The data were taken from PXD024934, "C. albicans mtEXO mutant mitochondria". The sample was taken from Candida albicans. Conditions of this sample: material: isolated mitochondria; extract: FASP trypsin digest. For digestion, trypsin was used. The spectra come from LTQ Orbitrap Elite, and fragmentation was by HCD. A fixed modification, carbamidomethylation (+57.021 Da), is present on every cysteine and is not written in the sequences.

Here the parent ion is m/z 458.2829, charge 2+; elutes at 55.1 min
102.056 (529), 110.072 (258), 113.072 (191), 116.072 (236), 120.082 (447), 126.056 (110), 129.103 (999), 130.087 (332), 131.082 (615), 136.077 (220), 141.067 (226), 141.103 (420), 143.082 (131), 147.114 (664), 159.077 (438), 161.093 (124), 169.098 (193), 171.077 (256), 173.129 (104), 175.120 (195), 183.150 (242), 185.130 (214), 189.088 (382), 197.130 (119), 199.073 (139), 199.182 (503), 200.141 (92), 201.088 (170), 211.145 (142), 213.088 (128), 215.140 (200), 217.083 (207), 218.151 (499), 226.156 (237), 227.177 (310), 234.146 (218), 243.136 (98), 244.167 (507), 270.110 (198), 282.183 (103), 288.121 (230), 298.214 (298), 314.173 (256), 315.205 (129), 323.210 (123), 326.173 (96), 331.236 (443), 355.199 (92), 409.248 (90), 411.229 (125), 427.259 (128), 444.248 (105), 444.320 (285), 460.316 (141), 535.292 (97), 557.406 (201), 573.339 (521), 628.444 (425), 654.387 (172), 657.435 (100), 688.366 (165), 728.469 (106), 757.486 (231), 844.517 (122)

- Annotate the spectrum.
  m/z 147.114: y1
m/z 218.151: y2
m/z 331.236: y3
m/z 444.320: y4
m/z 557.406: y5
m/z 628.444: y6
m/z 757.486: y7
m/z 844.517: y8
m/z 159.077: b2
m/z 288.121: b3
m/z 129.103: y1-H2O
m/z 130.087: y1-NH3
m/z 200.141: y2-H2O
m/z 141.067: b2-H2O
m/z 270.110: b3-H2O
m/z 131.082: a2
m/z 298.214: int(ALL)
m/z 314.173: int(EAL)
m/z 427.259: int(EALL)
m/z 102.056: imm E

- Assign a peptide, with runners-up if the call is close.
  ASEALLLAK [0.99]

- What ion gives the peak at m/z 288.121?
  The annotation at m/z 288.121 is b3, which stands for the first 3 residues (ASE), charge 1+.